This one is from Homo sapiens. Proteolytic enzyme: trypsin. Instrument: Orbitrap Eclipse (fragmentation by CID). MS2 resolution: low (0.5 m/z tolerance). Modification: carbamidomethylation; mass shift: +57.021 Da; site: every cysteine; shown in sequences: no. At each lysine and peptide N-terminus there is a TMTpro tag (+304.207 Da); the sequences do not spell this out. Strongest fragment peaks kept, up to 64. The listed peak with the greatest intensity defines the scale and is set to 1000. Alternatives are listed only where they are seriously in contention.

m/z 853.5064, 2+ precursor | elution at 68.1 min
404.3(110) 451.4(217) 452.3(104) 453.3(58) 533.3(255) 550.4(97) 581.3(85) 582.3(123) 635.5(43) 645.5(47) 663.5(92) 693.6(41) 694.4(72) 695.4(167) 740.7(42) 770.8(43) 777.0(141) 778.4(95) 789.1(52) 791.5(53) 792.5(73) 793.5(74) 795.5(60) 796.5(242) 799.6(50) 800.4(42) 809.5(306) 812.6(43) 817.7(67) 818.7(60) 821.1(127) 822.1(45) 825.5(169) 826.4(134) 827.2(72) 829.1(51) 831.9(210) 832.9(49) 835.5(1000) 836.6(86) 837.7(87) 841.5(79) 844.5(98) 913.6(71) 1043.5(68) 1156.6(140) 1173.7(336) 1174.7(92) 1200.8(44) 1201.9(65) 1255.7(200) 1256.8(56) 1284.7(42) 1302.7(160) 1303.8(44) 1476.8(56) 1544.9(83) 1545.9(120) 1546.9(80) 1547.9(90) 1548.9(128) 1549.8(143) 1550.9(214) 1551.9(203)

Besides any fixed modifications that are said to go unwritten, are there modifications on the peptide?
No, none.

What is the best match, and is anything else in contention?
VEPYSYLVK
Match probability: 0.99

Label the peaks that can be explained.
- 451.4: y1 +K
- 550.4: y2 +V
- 663.5: y3 +L
- 913.6: y5 +SY
- 1173.7: y7 +PY
- 1302.7: y8 +E
- 404.3: b1 +V
- 533.3: b2 +E
- 793.5: b4 +PY
- 1043.5: b6 +SY
- 1156.6: b7 +L
- 1255.7: b8 +V
- 645.5: y3-H2O
- 809.5: y4-NH3
- 1284.7: y8-H2O
- 844.5: precursor-H2O^2
- 1174.7: y7+i
- 1256.8: b8+i
- 1303.8: y8+i

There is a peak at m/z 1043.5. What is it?
m/z 1043.5 is identified as b6, representing the first 6 residues (VEPYSY), charge 1+.